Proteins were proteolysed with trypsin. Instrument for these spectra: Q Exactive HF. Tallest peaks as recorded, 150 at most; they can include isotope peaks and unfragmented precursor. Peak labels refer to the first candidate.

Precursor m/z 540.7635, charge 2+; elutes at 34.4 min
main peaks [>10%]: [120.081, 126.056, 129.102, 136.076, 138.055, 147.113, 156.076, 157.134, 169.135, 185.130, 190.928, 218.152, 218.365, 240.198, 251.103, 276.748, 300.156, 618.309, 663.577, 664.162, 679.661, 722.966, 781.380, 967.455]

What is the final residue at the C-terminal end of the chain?
Lysine, written K.

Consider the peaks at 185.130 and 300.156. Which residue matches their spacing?
gap=115.026; residue=aspartate (D); residue mass=115.027

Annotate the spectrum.
y1 = 147.113; y2 = 218.152; y6 = 618.309; y7 = 781.380; y9 = 967.455; b2 = 185.130; b3 = 300.156; y1-H2O = 129.102; a2 = 157.134; imm(Y) = 136.076

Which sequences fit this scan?
IADYGDDLAK - high

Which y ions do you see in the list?
y1, y2, y6, y7 and y9.